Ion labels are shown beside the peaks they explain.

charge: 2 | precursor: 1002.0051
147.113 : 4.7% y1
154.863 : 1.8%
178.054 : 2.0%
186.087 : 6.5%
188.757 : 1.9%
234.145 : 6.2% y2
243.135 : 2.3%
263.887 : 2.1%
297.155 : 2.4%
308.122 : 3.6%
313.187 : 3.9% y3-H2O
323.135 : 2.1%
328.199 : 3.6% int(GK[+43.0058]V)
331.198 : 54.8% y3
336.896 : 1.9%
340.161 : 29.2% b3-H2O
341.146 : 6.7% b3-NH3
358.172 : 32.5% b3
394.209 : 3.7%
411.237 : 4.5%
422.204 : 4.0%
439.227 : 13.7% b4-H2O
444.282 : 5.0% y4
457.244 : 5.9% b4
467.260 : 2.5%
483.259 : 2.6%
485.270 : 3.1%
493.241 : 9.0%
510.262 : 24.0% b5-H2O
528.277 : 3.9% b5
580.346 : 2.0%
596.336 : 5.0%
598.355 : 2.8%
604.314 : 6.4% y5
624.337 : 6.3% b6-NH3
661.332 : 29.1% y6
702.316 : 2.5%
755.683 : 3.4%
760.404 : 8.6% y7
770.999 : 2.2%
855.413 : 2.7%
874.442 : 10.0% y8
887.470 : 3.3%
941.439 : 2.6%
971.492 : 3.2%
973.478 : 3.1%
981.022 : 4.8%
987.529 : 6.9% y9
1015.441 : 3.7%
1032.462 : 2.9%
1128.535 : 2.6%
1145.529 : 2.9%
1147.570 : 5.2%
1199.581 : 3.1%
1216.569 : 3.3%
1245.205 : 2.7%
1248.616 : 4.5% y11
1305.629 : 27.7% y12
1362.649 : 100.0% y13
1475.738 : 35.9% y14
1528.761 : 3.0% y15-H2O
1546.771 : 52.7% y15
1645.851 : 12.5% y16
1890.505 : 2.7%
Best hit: EGK[+43.0058]VALGGTC[+57.0215]LNVGC[+57.0215]IPSK
Estimated confidence: 90%
Also possible: none
Modified residues: carbamylation on K3, carbamidomethylation on C10 and carbamidomethylation on C15
Chemical formula: C83H143N25O28S2
Monoisotopic mass: 2001.9976 Da
Mass error: -1.0 ppm
Intensity explained: 80%
Protein match: Dihydrolipoyl dehydrogenase (lpdG, Q9I3D1)
Residues: 40-58

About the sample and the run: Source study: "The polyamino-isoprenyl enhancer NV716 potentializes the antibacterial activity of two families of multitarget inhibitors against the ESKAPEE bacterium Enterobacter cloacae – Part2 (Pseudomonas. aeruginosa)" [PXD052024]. Sample organism: Pseudomonas aeruginosa BWHPSA046. Sample details: strain: PAO1; material: total cell lysate; extract: streptavidin enrichment of desthiobiotin-clicked proteins. Digestion: trypsin. What were the spectra measured on? Q Exactive Plus. Fragments with a clear isotope pattern were recalculated as singly charged ions.